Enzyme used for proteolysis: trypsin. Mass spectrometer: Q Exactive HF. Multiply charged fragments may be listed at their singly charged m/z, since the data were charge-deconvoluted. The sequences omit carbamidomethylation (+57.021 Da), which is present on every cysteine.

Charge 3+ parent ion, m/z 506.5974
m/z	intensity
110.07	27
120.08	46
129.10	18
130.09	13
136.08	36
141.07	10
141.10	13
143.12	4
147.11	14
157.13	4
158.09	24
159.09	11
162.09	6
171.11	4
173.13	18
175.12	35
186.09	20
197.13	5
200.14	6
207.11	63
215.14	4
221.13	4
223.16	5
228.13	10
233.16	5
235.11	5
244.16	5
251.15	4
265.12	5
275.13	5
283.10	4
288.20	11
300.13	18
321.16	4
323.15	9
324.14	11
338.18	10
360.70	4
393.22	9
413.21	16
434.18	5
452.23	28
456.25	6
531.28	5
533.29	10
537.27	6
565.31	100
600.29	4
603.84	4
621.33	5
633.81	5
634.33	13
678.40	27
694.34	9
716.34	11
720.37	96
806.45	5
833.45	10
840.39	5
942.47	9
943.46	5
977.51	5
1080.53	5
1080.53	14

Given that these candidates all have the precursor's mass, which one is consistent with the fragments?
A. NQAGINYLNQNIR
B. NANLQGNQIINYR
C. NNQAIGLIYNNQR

B. Matched b and y fragment ions: 2 for A, 11 for B and 2 for C.

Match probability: 0.99
Identified fragments: 175.12 y1, 338.18 y2, 452.23 y3, 565.31 y4, 678.40 y5, 806.45 y6, 977.51 y8, 186.09 b2, 300.13 b3, 413.21 b4, 840.39 b8, 321.16 y2-NH3, 283.10 b3-NH3, 158.09 a2, 136.08 imm(Y)